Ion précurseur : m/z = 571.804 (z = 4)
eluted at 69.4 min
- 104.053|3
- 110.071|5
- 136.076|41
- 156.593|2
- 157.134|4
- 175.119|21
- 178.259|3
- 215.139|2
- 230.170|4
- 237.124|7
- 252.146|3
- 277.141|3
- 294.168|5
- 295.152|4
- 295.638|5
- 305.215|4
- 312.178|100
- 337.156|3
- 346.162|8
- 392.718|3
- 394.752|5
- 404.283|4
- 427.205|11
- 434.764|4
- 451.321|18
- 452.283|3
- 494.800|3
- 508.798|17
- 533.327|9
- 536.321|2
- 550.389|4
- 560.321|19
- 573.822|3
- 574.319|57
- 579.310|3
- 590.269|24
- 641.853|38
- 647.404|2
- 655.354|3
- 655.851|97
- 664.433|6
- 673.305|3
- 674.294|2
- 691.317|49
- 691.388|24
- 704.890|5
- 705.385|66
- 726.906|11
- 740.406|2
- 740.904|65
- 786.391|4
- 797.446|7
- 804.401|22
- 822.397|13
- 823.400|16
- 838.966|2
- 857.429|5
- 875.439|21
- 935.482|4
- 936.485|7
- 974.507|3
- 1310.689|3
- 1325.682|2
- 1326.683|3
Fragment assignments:
mz,ion
104.053,immonium M
110.071,immonium H
136.076,immonium Y
156.593,y2^2
175.119,y1
215.139,internal LT
294.168,y2-18
295.152,y2-17
295.638,y4^2
305.215,whole tag
312.178,y2
337.156,y5-18^2
346.162,y5^2
394.752,b4^2
404.283,b1
427.205,y3
434.764,b5-17^2
508.798,b6^2
533.327,b2
574.319,b7^2
590.269,y4
655.851,b8^2
673.305,y5-18
674.294,y5-17
691.317,y5
705.385,b9^2
740.904,b10^2
786.391,y6-18
797.446,b11^2
804.401,y6
838.966,b12-18^2
857.429,y7-18
875.439,y7
974.507,y8
1310.689,b8
Best candidate: [+304.2071]-VEVRPMMYVALTYDHR
Est. probability: 99%
Mods: a TMTpro tag on the N-terminus | Molecular formula: C96[13C]7H163N25[15N]2O27S2 | Theoretical neutral mass: 2283.1829 Da | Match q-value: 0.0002 | Protein match: Dihydrolipoyllysine-residue succinyltransferase component of 2-oxoglutarate dehydrogenase complex, mitochondrial (Dlst, Q9D2G2) | Location: 411-426 | Organism: Mus musculus | Precursor neutral mass: 2283.187 Da

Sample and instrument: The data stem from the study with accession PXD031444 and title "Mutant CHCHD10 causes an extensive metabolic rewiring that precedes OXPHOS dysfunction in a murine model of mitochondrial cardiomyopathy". Taxon: Mus musculus. The sample: material: heart. The proteins were cleaved with trypsin. Setup: Orbitrap Fusion Lumos, HCD.